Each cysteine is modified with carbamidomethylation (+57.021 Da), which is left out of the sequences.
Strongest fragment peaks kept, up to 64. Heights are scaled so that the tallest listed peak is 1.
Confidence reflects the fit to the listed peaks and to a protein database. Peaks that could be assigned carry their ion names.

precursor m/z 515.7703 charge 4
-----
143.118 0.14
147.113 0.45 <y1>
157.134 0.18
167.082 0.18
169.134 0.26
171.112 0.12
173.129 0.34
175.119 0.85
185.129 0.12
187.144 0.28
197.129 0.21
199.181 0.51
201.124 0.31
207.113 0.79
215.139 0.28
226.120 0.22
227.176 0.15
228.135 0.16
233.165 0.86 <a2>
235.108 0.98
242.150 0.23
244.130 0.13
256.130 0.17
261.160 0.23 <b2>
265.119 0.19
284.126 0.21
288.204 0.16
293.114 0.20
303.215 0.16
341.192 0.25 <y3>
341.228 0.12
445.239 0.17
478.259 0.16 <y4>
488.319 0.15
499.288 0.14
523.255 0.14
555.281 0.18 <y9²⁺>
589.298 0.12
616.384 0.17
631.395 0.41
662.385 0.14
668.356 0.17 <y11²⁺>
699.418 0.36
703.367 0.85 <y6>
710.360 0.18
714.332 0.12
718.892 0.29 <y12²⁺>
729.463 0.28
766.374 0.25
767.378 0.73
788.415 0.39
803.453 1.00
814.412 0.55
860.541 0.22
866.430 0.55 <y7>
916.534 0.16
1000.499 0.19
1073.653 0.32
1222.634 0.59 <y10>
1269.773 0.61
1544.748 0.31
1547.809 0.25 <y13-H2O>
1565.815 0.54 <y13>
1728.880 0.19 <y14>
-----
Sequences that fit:
1. FLAYETLLDKYPQHHGK: 99%
PTMs: none; Error: -0.3 ppm; Cleavages seen: 12 of 16; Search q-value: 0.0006; Residues whose order the peaks leave open: F1-L2, D9-K10, P12-Q13, H15-G16

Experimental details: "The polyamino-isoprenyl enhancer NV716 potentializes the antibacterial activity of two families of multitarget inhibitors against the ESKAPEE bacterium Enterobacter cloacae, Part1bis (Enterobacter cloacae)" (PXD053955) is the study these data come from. Source organism: Enterobacter cloacae. Conditions of this sample: strain: ATCC 23355; material: cell lysate; extract: streptavidin enrichment of click-labelled proteins. Peptides were produced with trypsin as the protease. Instrument for these spectra: Q Exactive Plus. Fragment m/z values are singly charged equivalents where a charge could be assigned, and as recorded otherwise.